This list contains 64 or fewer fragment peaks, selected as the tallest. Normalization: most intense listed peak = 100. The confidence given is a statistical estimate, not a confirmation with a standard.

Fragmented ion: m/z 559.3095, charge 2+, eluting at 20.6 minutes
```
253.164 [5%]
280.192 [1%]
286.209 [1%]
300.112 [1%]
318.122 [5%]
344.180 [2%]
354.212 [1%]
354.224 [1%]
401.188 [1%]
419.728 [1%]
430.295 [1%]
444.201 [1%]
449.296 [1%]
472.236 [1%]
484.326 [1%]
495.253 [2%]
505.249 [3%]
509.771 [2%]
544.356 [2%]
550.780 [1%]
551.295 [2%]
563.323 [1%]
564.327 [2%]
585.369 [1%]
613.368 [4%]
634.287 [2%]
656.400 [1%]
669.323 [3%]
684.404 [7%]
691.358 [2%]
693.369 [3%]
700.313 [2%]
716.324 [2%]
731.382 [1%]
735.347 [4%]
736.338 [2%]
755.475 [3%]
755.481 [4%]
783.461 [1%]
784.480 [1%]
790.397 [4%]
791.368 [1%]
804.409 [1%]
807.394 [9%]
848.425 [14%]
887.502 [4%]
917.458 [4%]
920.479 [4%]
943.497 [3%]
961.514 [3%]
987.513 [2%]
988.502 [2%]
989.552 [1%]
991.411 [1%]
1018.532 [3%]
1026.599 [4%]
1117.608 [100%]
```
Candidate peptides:
* LRITEAVC(cam)R (0.99)
Elemental formula: C46H84N16O14S
Monoisotopic mass: 1116.6074 Da
Error: -2.6 ppm
Explained intensity: 64%
Backbone bonds with an ion: 7 of 8
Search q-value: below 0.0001
Protein match: Pyruvate kinase I (pykF, P0AD62)
Protein positions: 352-360
Measured neutral mass: 1116.604 Da
Residues the ladder does not order: L1-R2
Fragment ions:
505.249,y4
634.287,y5
735.347,y6
848.425,y7
484.326,b4
613.368,b5
684.404,b6
783.461,b7
943.497,b8
318.122,y2-NH3
987.513,y8-NH3
253.164,b2-NH3
585.369,a5
755.475,a7
1117.608,precursor
344.180,internal ITE

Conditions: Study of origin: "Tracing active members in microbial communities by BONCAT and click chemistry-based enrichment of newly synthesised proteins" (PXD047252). The study covers Saccharomyces cerevisiae and Escherichia coli str. K-12 substr. W3110. Sample conditions: extract: newly synthesised protein eluate (amino acid-blocked streptavidin beads). Enzyme: trypsin. Tandem mass spectra were obtained on Bruker Daltonics timsTOF series.